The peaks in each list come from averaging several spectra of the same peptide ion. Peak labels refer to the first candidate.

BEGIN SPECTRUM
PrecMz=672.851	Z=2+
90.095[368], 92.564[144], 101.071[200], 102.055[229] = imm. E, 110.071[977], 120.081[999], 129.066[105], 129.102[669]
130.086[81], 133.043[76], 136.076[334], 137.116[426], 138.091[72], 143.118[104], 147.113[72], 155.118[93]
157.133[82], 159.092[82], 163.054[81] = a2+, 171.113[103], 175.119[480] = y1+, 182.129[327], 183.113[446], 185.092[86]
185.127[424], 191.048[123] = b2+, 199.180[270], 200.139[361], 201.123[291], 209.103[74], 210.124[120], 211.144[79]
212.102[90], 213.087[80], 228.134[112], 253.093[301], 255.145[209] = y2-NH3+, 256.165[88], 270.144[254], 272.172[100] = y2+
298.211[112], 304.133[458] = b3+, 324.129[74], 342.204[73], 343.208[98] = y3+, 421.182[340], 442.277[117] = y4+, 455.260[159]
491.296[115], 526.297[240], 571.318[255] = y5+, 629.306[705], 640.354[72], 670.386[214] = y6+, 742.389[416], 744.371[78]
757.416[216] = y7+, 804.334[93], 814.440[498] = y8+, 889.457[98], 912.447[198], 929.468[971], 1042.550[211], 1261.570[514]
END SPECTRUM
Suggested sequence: SCLLNGSVEVAPR
Confidence in the match: 0.99
Modifications: none | Bond coverage: 10 of 12 | Order not shown by the fragments: S1-C2, L4-N5

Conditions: The sample was taken from Escherichia coli. Fragmentation | HCD.